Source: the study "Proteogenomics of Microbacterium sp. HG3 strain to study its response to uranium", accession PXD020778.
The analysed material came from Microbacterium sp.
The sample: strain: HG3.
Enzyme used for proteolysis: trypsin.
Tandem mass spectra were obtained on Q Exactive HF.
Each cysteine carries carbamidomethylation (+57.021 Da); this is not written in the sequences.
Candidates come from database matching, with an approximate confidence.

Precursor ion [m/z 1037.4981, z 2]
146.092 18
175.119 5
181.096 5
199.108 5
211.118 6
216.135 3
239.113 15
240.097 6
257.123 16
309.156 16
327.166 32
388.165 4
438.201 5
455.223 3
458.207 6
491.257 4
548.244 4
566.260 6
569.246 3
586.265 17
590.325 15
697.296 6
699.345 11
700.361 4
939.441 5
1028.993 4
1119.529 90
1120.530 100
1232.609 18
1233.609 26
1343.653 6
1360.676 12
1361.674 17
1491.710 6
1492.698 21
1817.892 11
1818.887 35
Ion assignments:
mz,ion
175.12,y1+
491.26,y4+
590.33,y5+
1119.53,y10+
1232.61,y11+
1360.68,y12+
1491.71,y13+
1817.89,y16+
257.12,b2+
455.22,b4+
1343.65,y12-NH3+
239.11,b2-H2O+
240.10,b2-NH3+
438.20,b4-NH3+
566.26,b5-NH3+
697.30,b6-NH3+
1028.99,parent-NH3++
181.10,int PT-H2O
199.11,int PT
309.16,int QPT-H2O
327.17,int QPT
388.17,int QMQ
458.21,int PTQM
586.27,int PTQMQ
699.35,int PTQMQL
1120.53,y10+ iso1
1233.61,y11+ iso1
1361.67,y12+ iso1
Sequence: QQPTQMQLPSTEDVNTTR
Confidence: 99%
Modifications: none; Formula: C84H140N26O33S; Mass error: +0.9 ppm; Share of listed intensity explained: 82%; Bond coverage: 9 of 17; Neutral mass: 2072.982 Da; Residues the ladder does not order: P3-T4, P9-D13, N15-T17